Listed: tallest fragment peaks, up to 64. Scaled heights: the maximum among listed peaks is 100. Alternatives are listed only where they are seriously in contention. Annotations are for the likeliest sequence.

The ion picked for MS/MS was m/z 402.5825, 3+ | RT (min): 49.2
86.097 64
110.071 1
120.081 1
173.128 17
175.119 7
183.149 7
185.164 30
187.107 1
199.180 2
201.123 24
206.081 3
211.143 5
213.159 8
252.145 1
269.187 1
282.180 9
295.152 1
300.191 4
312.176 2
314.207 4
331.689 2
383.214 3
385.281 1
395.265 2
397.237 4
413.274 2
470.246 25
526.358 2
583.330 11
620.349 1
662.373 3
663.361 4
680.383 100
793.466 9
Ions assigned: [(175.119, "y(1)+ +R"), (312.176, "y(2)+ +H"), (383.214, "y(3)+ +A"), (470.246, "y(4)+ +S"), (583.330, "y(5)+ +L"), (680.383, "y(6)+ +P"), (793.466, "y(7)+ +L"), (397.237, "y(7)++"), (213.159, "b(2)+ +IV"), (300.191, "b(3)+ +S"), (413.274, "b(4)+ +L"), (526.358, "b(5)+ +L"), (295.152, "y(2)-NH3+"), (662.373, "y(6)-H2O+"), (663.361, "y(6)-NH3+"), (331.689, "y(6)-H2O++"), (282.180, "b(3)-H2O+"), (395.265, "b(4)-H2O+"), (185.164, "a(2)+"), (385.281, "a(4)+"), (173.128, "internal SL-CO"), (183.149, "internal LP-CO"), (187.107, "internal VS"), (201.123, "internal SL"), (211.143, "internal LP"), (314.207, "internal SLL"), (86.097, "imm L/I"), (110.071, "imm H")]
Proposed sequence: IVSLLPLSAHR, confident
Modified residues: none | Theoretical neutral mass: 1204.7292 Da | Mass error: -2.9 ppm | Explained intensity: 97% | Cleavages seen: 9 of 10 | Order not shown by the fragments: I1-V2

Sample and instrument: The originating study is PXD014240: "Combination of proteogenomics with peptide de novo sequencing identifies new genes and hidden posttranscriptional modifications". Species of origin: Sordaria macrospora. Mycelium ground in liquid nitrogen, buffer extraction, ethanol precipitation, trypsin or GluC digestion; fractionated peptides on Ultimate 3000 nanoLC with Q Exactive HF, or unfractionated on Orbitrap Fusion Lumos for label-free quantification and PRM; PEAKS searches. Sample conditions: strain: R19027 (wild type); genotype: wild type; genome: PRJNA391581; material: mycelium; time: 7 days; medium: BMM liquid medium; method: trypsin digestion, pH 8. Digestion was done with trypsin.